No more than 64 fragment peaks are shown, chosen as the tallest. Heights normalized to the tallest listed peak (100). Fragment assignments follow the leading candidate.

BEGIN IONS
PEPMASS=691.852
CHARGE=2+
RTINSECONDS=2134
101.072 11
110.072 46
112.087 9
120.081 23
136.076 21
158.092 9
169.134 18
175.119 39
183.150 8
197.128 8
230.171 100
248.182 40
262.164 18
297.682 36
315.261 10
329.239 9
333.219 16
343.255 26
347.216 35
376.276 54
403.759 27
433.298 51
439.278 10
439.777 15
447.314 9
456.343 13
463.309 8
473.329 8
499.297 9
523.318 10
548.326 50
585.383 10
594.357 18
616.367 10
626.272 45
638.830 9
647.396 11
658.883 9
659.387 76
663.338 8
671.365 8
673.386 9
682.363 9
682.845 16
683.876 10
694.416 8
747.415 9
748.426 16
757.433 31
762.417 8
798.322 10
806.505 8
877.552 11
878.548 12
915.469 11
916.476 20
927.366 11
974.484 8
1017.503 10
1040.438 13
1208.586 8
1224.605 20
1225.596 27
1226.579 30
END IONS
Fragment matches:
- 112.087: imm(R-NH3)
- 120.081: imm(F)
- 158.092: y1-NH3
- 175.119: y1
- 230.171: whole tag
- 315.261: a1
- 343.255: b1
- 456.343: b2
- 585.383: b3
- 626.272: y5
- 682.845: prec-H2O++
- 757.433: b5
- 798.322: y7
- 927.366: y8
- 974.484: b7
- 1208.586: b9
Candidate: [+229.1629]-LLEGDGC[+57.0215]FSR (prob. 0.99)
PTMs: a TMT 6/10/11-plex tag on the N-terminus and carbamidomethylation on C7
Molecular formula: C56[13C]4H96N15[15N]O19S
Monoisotopic mass: 1381.6863 Da
Bonds covered: 6 of 9
Organism: Rattus norvegicus

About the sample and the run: Sample from Rattus norvegicus. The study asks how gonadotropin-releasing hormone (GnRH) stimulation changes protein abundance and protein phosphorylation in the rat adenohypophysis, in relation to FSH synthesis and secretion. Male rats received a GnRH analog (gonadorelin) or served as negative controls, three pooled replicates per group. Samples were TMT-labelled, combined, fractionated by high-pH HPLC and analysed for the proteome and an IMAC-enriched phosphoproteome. The sample: material: adenohypophysis; multiplexed conditions: negative control and GnRH (gonadorelin) treated. Digest: trypsin. Fragmentation was carried out by HCD, with Q Exactive HF as the instrument.